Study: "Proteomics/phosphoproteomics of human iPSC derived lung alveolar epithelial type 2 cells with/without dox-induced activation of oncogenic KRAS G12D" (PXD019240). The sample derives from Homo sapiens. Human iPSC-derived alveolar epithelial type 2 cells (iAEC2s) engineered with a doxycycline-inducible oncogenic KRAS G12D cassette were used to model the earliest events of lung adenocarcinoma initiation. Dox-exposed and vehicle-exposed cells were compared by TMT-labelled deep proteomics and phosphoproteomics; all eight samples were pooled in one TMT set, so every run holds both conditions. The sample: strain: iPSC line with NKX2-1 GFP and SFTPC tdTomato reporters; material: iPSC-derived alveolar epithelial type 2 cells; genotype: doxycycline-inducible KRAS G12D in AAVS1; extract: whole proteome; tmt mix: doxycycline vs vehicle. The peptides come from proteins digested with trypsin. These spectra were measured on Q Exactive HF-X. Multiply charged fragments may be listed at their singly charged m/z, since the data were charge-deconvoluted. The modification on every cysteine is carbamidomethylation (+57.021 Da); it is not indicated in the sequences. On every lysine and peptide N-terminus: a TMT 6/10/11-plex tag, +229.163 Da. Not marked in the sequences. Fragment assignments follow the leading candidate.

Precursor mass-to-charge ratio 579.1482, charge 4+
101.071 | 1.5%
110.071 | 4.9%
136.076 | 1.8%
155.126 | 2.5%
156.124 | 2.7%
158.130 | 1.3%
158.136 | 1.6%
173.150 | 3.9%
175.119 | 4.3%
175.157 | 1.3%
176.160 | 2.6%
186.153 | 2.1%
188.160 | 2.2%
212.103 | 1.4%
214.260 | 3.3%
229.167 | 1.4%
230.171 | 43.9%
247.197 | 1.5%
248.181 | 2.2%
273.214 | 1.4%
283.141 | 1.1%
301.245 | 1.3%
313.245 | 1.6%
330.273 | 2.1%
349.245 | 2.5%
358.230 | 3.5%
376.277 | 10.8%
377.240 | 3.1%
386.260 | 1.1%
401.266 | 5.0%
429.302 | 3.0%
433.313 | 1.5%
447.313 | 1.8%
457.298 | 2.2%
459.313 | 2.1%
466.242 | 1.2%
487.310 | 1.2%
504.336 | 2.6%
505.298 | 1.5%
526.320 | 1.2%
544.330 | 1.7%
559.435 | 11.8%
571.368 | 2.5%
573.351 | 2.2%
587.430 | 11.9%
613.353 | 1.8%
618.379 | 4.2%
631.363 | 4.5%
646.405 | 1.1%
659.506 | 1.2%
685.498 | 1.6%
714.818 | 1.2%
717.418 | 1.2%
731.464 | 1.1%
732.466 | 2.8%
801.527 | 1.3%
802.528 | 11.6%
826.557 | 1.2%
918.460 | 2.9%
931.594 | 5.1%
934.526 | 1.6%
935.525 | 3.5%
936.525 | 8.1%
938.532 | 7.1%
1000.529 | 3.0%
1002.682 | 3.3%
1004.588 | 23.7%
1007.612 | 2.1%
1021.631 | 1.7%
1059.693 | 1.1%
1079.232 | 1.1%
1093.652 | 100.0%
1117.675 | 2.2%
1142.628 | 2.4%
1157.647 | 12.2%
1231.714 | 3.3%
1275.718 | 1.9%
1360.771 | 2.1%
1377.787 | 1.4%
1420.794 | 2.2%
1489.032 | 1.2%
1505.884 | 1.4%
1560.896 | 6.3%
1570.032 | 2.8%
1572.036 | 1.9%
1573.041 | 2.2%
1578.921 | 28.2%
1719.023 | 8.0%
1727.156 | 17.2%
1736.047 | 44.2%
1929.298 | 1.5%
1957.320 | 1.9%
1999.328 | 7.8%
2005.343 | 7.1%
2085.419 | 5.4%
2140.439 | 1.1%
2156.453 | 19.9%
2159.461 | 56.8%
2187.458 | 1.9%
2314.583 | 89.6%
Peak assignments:
230.17,whole tag
1727.16,y11
587.43,b1
559.44,a1
376.28,y1
429.30,y2-H2O
447.31,y2
826.56,b4
Putative IDs:
  KPAAAGVKKVAK: good
Modified residues: only the fixed ones | Explained intensity: 14% | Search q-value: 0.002 | From protein: Histone H1.5 (H1-5, P16401) | Residues: 161-172 | Species: Homo sapiens | Neutral mass: 2312.564 Da | Order taken from the database: P2-A4, A5-V10